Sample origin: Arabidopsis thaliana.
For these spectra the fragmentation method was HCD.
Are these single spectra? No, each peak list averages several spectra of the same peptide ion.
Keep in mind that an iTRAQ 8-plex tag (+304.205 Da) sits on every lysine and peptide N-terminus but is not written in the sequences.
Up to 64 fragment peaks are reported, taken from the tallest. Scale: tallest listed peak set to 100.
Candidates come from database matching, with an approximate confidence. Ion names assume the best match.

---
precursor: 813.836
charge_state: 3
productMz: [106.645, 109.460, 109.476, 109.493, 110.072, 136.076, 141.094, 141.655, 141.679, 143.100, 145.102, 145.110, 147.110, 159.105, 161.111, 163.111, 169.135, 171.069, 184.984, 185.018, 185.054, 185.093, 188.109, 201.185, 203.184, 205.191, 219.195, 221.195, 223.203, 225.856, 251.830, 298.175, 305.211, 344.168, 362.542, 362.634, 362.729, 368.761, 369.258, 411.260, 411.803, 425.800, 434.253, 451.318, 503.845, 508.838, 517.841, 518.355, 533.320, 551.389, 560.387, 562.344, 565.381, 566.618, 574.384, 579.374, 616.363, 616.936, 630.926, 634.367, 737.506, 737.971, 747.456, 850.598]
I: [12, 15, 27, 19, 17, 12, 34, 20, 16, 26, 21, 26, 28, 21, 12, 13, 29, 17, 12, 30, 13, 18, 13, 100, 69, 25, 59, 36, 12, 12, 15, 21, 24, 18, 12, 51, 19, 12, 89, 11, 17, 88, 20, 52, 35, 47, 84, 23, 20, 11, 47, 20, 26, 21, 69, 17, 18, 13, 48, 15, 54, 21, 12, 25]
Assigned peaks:
  451.318 y1
  579.374 y2
  737.506 b1
  369.258 b1++
  850.598 b2
  425.800 b2++
  517.841 b4++
  574.384 b5++
  630.926 b6++
  737.971 b8++
  562.344 y2-NH3
  747.456 y4-H2O
  508.838 b4-H2O++
  565.381 b5-H2O++
  298.175 internal LPS
  411.260 internal LPSI
  305.211 tag ion
What it could be: {"KLPSILVDEASVQK": "99%"}
Modifications: only the fixed ones
Molecular formula: C89[13C]21H191N26[15N]3O31
Calculated monoisotopic mass: 2438.4876 Da
Share of listed intensity explained: 38%
Backbone bonds with an ion: 8 of 13